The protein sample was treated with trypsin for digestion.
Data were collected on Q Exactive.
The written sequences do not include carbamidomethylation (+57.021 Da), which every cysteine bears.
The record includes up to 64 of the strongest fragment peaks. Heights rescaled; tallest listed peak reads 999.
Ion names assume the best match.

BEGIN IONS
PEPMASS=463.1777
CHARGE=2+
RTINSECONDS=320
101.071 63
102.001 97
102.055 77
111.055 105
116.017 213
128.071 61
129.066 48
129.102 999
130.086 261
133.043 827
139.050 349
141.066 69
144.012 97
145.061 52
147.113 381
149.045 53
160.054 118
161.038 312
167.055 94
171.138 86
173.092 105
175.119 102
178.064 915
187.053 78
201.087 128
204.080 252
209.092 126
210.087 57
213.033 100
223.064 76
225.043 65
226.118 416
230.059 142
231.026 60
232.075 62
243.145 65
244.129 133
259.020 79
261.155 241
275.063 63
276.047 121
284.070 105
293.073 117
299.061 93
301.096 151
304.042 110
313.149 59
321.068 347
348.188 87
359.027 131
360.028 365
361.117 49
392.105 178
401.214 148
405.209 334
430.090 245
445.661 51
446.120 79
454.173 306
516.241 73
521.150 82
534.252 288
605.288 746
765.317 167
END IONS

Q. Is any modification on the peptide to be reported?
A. None to report.

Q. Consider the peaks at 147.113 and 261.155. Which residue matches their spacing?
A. It works out to 114.042, which fits asparagine (N) (residue mass 114.043).

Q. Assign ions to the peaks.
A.
- 102.055: Imm-E
- 129.102: y1-H2O
- 130.086: y1-NH3
- 133.043: a1
- 147.113: y1
- 243.145: y2-H2O
- 244.129: y2-NH3
- 261.155: y2
- 293.073: a2
- 321.068: b2
- 348.188: y3
- 361.117: CAE internal
- 392.105: b3
- 405.209: y4
- 454.173: parent-H2O++
- 516.241: y5-H2O
- 521.150: b4
- 534.252: y5
- 605.288: y6
- 765.317: y7

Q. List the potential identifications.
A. CCAEGSNK (prob. 99%)

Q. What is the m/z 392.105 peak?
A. The peak at m/z 392.105 is assigned to b3, which represents the first 3 residues (CCA), charge 1+.

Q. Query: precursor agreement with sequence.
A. Compared with the calculated m/z (463.1788), the error amounts to -2.3 ppm.

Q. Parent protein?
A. Uncharacterized protein (Bm1_46770, A8Q956), residues 54 to 61.